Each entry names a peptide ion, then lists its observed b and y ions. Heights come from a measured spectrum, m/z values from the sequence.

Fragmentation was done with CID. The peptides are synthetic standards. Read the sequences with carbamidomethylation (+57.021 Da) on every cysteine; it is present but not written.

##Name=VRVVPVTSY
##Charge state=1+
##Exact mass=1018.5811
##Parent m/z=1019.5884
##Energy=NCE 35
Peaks
355.245 | 111 <b3>
370.161 | 104 <y3>
454.314 | 351 <b4>
469.229 | 18 <y4>
551.366 | 37 <b5>
566.282 | 1000 <y5>
650.435 | 128 <b6>
665.350 | 125 <y6>
751.482 | 134 <b7>
764.419 | 31 <y7>
838.515 | 469 <b8>
920.520 | 63 <y8>

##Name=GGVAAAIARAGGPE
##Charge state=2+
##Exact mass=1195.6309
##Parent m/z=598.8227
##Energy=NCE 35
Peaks
214.119 | 12 <b3>
245.113 | 350 <y2>
285.156 | 65 <b4>
302.135 | 405 <y3>
329.169 | 11 <y7(2+)>
356.193 | 146 <b5>
359.156 | 178 <y4>
384.230 | 8 <b9(2+)>
419.748 | 1 <b10(2+)>
421.230 | 9 <y9(2+)>
427.230 | 348 <b6>
430.193 | 450 <y5>
448.259 | 3 <b11(2+)>
476.770 | 12 <b12(2+)>
492.267 | 52 <y11(2+)>
525.296 | 41 <b13(2+)>
540.314 | 515 <b7>
541.801 | 127 <y12(2+)>
570.312 | 5 <y13(2+)>
586.294 | 504 <y6>
611.351 | 425 <b8>
657.331 | 1000 <y7>
767.452 | 697 <b9>
770.416 | 583 <y8>
838.489 | 414 <b10>
841.453 | 393 <y9>
895.511 | 814 <b11>
912.490 | 140 <y10>
952.532 | 462 <b12>
983.527 | 28 <y11>
1049.585 | 2 <b13>
1082.595 | 1 <y12>

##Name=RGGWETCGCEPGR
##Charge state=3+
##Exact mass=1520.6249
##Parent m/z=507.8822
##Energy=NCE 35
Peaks
165.100 | 58 <y3(2+)>
175.119 | 73 <y1>
214.130 | 19 <b2>
229.119 | 32 <b4(2+)>
232.140 | 41 <y2>
271.151 | 40 <b3>
293.640 | 59 <b5(2+)>
309.637 | 155 <y5(2+)>
329.193 | 832 <y3>
338.148 | 339 <y6(2+)>
344.164 | 472 <b6(2+)>
418.163 | 883 <y7(2+)>
424.179 | 387 <b7(2+)>
452.690 | 235 <b8(2+)>
457.231 | 141 <b4>
458.236 | 605 <y4>
468.687 | 393 <y8(2+)>
532.705 | 523 <b9(2+)>
586.273 | 438 <b5>
597.227 | 1000 <b10(2+)>
618.266 | 311 <y5>
626.248 | 26 <y10(2+)>
645.753 | 62 <b11(2+)>
674.264 | 86 <b12(2+)>
675.288 | 930 <y6>
683.269 | 33 <y12(2+)>
687.321 | 497 <b6>
835.319 | 328 <y7>
847.352 | 175 <b7>
904.373 | 91 <b8>
936.366 | 62 <y8>
1064.404 | 14 <b9>
1065.409 | 19 <y9>
1193.446 | 23 <b10>

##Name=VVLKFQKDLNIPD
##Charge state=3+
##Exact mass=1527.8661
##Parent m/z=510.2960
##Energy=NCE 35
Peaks
199.144 | 85 <b2>
231.098 | 540 <y2>
294.199 | 1 <b5(2+)>
312.228 | 20 <b3>
344.182 | 26 <y3>
358.229 | 2 <b6(2+)>
407.719 | 1 <y7(2+)>
422.276 | 5 <b7(2+)>
440.323 | 18 <b4>
458.225 | 5 <y4>
471.748 | 5 <y8(2+)>
479.790 | 11 <b8(2+)>
536.332 | 21 <b9(2+)>
545.282 | 2 <y9(2+)>
571.309 | 6 <y5>
587.392 | 11 <b5>
593.353 | 72 <b10(2+)>
609.330 | 21 <y10(2+)>
649.895 | 1000 <b11(2+)>
665.872 | 573 <y11(2+)>
686.336 | 1 <y6>
698.422 | 14 <b12(2+)>
715.406 | 192 <y12(2+)>
715.450 | 192 <b6>
814.430 | 3 <y7>
843.545 | 10 <b7>
942.489 | 2 <y8>
958.572 | 1 <b8>
1071.656 | 4 <b9>
1089.557 | 2 <y9>
1185.699 | 1 <b10>

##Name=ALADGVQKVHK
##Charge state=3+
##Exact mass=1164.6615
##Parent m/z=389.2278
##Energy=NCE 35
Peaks
147.113 | 4 <y1>
185.128 | 126 <b2>
256.166 | 9 <b3>
256.171 | 9 <y4(2+)>
320.200 | 1 <y5(2+)>
369.735 | 1 <y6(2+)>
371.193 | 9 <b4>
383.240 | 22 <y3>
398.245 | 29 <y7(2+)>
428.214 | 1 <b5>
441.756 | 1 <b9(2+)>
455.759 | 54 <y8(2+)>
491.277 | 1000 <y9(2+)>
510.285 | 9 <b10(2+)>
511.335 | 3 <y4>
527.282 | 1 <b6>
547.819 | 60 <y10(2+)>
639.394 | 1 <y5>
655.341 | 1 <b7>
738.462 | 1 <y6>
795.484 | 1 <y7>
882.504 | 1 <b9>